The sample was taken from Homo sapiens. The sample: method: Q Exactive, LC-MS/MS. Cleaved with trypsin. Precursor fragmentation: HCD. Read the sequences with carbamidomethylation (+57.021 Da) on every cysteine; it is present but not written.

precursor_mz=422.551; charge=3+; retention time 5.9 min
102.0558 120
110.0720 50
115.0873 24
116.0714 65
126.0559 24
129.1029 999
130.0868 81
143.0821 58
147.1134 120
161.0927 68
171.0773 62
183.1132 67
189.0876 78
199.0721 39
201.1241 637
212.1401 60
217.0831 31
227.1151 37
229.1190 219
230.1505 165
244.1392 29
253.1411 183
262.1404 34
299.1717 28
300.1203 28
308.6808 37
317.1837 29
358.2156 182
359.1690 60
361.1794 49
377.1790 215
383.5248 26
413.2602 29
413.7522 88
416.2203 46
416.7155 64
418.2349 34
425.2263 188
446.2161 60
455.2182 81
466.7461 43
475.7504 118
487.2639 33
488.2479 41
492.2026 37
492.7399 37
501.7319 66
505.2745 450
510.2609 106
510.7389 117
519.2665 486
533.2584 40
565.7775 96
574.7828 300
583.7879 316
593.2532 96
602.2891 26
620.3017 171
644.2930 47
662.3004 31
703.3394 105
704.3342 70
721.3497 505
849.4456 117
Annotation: 147.1134 y1 | 262.1404 y2 | 505.2745 y4 | 253.1411 y4^2+ | 620.3017 y5 | 721.3497 y6 | 361.1794 y6^2+ | 849.4456 y7 | 425.2263 y7^2+ | 475.7504 y8^2+ | 519.2665 y9^2+ | 583.7879 y10^2+ | 229.1190 b2 | 129.1029 y1-18 | 130.0868 y1-17 | 487.2639 y4-18 | 488.2479 y4-17 | 602.2891 y5-18 | 703.3394 y6-18 | 416.2203 y7-18^2+ | 416.7155 y7-17^2+ | 466.7461 y8-18^2+ | 510.2609 y9-18^2+ | 574.7828 y10-18^2+ | 201.1241 a2 | 161.0927 int(ST-28) | 171.0773 int(ST-18) | 189.0876 int(ST) | 199.0721 int(ES-18) | 212.1401 int(TK-18) | 217.0831 int(ES) | 230.1505 int(TK) | 244.1392 int(SR) | 299.1717 int(STK-18) | 317.1837 int(STK) | 359.1690 int(DSR) | 102.0558 imm. E
Call: VESTKTDSRDK
Estimated confidence: very strong, 99%
Modifications: none | Chemical formula: C50H88N16O22 | Monoisotopic mass: 1264.6259 Da | Species: Homo sapiens | Precursor neutral mass: 1264.631 Da